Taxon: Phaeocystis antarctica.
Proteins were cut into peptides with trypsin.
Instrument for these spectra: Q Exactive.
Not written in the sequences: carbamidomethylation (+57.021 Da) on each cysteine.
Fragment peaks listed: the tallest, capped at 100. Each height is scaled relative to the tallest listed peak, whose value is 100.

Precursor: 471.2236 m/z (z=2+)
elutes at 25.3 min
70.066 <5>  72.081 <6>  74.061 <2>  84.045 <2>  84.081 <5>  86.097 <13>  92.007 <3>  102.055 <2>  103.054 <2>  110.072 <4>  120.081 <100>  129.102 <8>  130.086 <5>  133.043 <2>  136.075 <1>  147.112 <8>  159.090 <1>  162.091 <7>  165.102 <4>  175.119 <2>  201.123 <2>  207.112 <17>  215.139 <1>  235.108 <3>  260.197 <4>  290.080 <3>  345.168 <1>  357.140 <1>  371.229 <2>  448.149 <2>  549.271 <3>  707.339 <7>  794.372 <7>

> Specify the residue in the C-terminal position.
K = lysine.

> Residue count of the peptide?
Its length is 8 residues.

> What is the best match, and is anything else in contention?
#1 FSGTCEIK	very strong, 99%

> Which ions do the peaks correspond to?
120.081 is imm F, 207.112 is a2, 86.097 is imm L/I, 147.112 is y1, 129.102 is y1-H2O, 794.372 is y7, 707.339 is y6, 130.086 is y1-NH3, 84.081 is imm K-NH3, 260.197 is y2, 290.080 is int. CE, 235.108 is b2, 549.271 is y4, 102.055 is imm E, 74.061 is imm T, 84.045 is imm E-H2O, 448.149 is int. GTCE, 371.229 is y3-H2O, 133.043 is imm C(cam), 345.168 is y6-H2O++

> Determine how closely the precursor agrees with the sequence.
Theoretical m/z = 471.2235, thus error = +0.2 ppm.

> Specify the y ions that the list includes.
y1, y2, y4, y6 and y7.